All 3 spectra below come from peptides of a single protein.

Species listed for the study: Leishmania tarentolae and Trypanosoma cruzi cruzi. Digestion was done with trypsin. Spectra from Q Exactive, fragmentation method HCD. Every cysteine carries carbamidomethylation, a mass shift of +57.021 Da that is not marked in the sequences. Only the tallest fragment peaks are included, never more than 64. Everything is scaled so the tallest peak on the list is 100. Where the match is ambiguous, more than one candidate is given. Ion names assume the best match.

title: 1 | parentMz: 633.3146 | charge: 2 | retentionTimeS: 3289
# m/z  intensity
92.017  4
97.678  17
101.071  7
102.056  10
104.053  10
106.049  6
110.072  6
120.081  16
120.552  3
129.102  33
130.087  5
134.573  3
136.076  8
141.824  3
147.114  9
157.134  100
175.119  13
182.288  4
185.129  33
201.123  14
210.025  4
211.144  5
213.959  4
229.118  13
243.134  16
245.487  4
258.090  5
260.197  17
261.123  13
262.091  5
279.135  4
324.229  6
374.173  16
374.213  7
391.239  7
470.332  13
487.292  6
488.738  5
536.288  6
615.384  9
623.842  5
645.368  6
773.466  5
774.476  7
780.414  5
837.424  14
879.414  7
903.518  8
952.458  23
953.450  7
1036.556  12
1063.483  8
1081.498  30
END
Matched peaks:
a2	157.13
b2	185.13
y1-H2O	129.10
y9	1081.50
y8	952.46
internal IE	243.13
immonium F	120.08
y7	837.42
immonium E	102.06
y1	147.11
y9-H2O	1063.48
y4	536.29
internal PC	258.09
y6	780.41
y1-NH3	130.09
Top candidate: AIEDGFPCTKK
Confidence: very high

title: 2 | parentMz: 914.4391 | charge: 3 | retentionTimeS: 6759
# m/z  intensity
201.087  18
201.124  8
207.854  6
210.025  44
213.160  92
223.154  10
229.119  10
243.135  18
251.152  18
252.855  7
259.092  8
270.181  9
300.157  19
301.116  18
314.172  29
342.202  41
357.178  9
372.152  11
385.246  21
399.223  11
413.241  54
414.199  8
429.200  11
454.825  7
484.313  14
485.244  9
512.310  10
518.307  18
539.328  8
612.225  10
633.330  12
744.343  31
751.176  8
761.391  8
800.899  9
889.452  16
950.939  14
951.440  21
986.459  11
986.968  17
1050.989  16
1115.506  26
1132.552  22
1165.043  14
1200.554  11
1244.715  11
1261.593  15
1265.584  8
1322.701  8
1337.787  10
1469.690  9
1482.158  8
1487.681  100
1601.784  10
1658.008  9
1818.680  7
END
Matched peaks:
y13	1487.68
b2	213.16
b4	413.24
b3	342.20
y13++	744.34
internal LEA	314.17
y20++	1115.51
y10	1132.55
y17++ isotope	951.44
a4	385.25
internal EAV	300.16
internal EA	201.09
internal GNE	301.12
internal LE	243.14
y4	518.31
y18++ isotope	986.97
y19++	1050.99
y8	889.45
y11	1261.59
y21++	1165.04
y17++	950.94
a5	484.31
y5	633.33
y18++	986.46
internal EAGN	372.15
internal EAVE	429.20
y22++	1200.55
b5	512.31
internal VE	229.12
y14++	800.90
y13-H2O	1469.69
internal NEL	357.18
y6	761.39
internal GNEL	414.20
internal EE	259.09
internal VE-CO	201.12
Top candidate: VLEAVEEAGNELPEEGWGAQDSQRK
Confidence: very high

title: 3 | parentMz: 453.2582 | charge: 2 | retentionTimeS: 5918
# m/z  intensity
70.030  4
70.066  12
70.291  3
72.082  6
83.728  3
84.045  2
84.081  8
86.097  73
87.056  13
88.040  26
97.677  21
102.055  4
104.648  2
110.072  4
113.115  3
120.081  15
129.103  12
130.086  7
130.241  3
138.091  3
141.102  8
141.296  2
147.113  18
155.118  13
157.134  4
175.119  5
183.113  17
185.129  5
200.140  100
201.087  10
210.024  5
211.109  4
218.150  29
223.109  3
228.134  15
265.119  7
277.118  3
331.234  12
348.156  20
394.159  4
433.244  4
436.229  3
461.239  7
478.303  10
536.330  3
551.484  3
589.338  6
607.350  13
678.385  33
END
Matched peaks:
a2	200.14
immonium L/I	86.10
y6	678.39
y2	218.15
internal AEF	348.16
y1	147.11
b2	228.13
immonium F	120.08
y5	607.35
a1	87.06
y3	331.23
y1-H2O	129.10
y4	478.30
internal AE	201.09
immonium K-NH3	84.08
y1-NH3	130.09
internal LAEF	461.24
y5-H2O	589.34
internal LA	185.13
b2-NH3	211.11
internal LA-CO	157.13
immonium E	102.06
internal EF	277.12
immonium E-H2O	84.05
Top candidate: NLAEFLAK
Confidence: very high

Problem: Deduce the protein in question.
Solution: S-adenosyl-methyltransferase mraW-like protein (LtaPh_2314700, A0A640KHI7, Leishmania tarentolae).

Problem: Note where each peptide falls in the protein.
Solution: NLAEFLAK (41-48), AIEDGFPCTKK (50-60), VLEAVEEAGNELPEEGWGAQDSQRK (302-326).

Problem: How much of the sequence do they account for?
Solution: 9% (44 of 490 residues).